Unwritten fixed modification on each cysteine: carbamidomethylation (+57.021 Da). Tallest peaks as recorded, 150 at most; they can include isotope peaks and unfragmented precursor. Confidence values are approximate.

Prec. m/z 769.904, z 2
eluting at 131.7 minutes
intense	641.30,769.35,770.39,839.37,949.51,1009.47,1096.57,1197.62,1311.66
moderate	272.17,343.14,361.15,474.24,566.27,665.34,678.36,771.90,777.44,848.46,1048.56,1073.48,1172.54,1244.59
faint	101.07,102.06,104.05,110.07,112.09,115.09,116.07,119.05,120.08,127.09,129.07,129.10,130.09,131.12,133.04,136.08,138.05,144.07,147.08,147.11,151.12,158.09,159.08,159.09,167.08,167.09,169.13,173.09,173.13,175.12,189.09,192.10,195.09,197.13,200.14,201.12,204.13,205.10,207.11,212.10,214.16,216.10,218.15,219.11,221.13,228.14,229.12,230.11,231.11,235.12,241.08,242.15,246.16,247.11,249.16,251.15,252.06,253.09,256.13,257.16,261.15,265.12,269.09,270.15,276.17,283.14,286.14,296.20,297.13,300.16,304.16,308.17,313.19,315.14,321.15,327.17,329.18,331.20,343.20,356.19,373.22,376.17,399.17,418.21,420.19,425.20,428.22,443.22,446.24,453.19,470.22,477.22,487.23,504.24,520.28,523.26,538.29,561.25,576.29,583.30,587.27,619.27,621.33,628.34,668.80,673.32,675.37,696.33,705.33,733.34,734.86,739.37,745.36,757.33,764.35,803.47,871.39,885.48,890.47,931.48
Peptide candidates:
1) NLNTFTAVGTFPTR (confidence 98%)
Molecular formula: C69H107N19O21
Explained intensity: 31%
Bonds covered: 12 of 13
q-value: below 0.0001
Residues the ladder does not order: N1-L2
Fragment assignments: 949.51: y9, 1197.62: y11, 1096.57: y10, 1311.66: y12, 678.36: y6, 777.44: y7, 848.46: y8, 931.48: y9-H2O, 175.12: y1, 745.36: b7-NH3, 200.14: a2, 120.08: immonium F, 520.28: y4, 228.14: b2, 673.32: b6-H2O, 621.33: y5, 356.19: y3-NH3, 373.22: y3, 443.22: b4, 329.18: int(LNT), 158.09: y1-NH3, 276.17: y2, 112.09: immonium R-NH3

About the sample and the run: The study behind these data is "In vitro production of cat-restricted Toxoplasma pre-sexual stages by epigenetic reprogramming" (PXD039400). The study's record names Homo sapiens and Toxoplasma gondii RH. The sample: strain: RH AP2XII-1 mAID / AP2XI-2 mAID; material: infected human foreskin fibroblast cells; genotype: AP2XII-1 and AP2XI-2 conditional double knockdown (auxin-inducible degron); treatment: indole-3-acetic acid (AP2 depletion); time: 48 h; medium: DMEM with 10% fetal bovine serum. The proteins had been digested by trypsin. MS/MS acquired on Q Exactive HF.